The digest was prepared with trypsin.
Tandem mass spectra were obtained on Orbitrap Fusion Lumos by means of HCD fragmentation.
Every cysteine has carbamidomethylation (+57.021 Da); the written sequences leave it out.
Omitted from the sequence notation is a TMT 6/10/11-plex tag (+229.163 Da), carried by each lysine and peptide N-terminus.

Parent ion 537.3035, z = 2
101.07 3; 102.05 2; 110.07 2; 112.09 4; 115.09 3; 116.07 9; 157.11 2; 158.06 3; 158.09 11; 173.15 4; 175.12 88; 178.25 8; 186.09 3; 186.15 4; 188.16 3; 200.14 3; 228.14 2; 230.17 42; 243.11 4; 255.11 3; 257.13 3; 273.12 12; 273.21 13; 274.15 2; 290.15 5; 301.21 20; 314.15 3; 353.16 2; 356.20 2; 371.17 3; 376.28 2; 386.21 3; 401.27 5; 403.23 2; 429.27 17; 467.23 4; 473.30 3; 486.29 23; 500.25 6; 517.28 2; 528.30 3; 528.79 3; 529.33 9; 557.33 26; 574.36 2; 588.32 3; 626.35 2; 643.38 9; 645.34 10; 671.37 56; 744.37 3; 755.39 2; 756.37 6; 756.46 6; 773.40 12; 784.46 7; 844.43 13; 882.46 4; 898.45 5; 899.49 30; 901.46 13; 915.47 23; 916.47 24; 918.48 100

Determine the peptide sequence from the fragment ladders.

Converting the precursor at m/z 537.3035 (2+) to neutral mass gives 1072.592 Da.

y ions read from the C-terminal end; the starting point is water plus a proton (19.018):
y1 175.12: +156.10 = R
y2 290.15: +115.03 = D
y3 403.23: +113.08 = L/I
y4 517.28: +114.05 = N
y5 588.32: +71.04 = A
y6 645.34: +57.02 = G
y7 773.40: +128.06 = Q
Remaining mass between the last y ion and MH+: 300.20 = A with the terminal +229.16

b ladder as read from the N-terminus, with a proton (1.007) as the base:
b1 301.21: +300.20 = A with the terminal +229.16
b2 429.27: +128.06 = Q
b3 486.29: +57.02 = G
b4 557.33: +71.04 = A
b5 671.37: +114.04 = N
b6 784.46: +113.09 = L/I
b7 899.49: +115.03 = D
Remainder from the last b ion to MH+ minus water: 156.10 = R

For the matched peptide, AQGANIDR, the calculated mass is 1072.583 Da. Telling L from I takes more than these masses.

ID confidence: confident, 99%
Annotated peaks:
175.12,y1
290.15,y2
403.23,y3
517.28,y4
588.32,y5
645.34,y6
773.40,y7
301.21,b1
429.27,b2
486.29,b3
557.33,b4
671.37,b5
784.46,b6
899.49,b7
157.11,y1-H2O
158.09,y1-NH3
273.12,y2-NH3
386.21,y3-NH3
500.25,y4-NH3
755.39,y7-H2O
756.37,y7-NH3
882.46,b7-NH3
273.21,a1
401.27,a2
529.33,a4
643.38,a5
756.46,a6
528.30,precursor-H2O(2+)
528.79,precursor-NH3(2+)
186.09,QG internal
200.14,NI-CO internal
228.14,NI internal
243.11,GAN internal
257.13,QGA internal
356.20,GANI internal
371.17,QGAN internal
101.07,immonium Q
112.09,immonium R-NH3
230.17,tag ion